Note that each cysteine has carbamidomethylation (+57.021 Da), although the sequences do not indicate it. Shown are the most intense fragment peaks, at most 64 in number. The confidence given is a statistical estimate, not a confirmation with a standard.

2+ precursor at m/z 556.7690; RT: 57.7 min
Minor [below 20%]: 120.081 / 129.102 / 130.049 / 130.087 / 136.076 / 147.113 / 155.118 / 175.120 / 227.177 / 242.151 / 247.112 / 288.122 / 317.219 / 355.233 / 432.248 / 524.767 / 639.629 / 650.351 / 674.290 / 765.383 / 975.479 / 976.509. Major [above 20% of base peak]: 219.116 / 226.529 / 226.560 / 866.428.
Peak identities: imm(F) at 120.081 | y1-H2O at 129.102 | y1-NH3 at 130.087 | y1 at 147.113 | a2 at 219.116 | b2 at 247.112 | internal TDA at 288.122 | y3 at 317.219 | y4 at 432.248 | y6 at 650.351 | y7 at 765.383 | y8 at 866.428
Proposed sequence: M[Oxidation]VTDAFDGLK
Reliability: 99%
Molecular formula: C48H77N11O17S
Calculated monoisotopic mass: 1111.5220 Da
Explained intensity: 47%
From protein: NAD-binding protein (FOMPIDRAFT_160588, S8FYR4)
Observed mass: 1111.523 Da

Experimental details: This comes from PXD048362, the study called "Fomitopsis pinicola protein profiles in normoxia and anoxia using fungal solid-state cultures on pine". The sample was sourced from Fomitopsis pinicola. Shotgun proteomics compared the brown-rot fungus Fomitopsis pinicola grown in solid-state culture on pine wood under normoxia (air) and anoxia (nitrogen). The aim was to characterise the molecular changes, including wood-degrading enzymes, induced by each atmosphere. Digestion enzyme: trypsin. For these measurements the instrument was Orbitrap Exploris 480.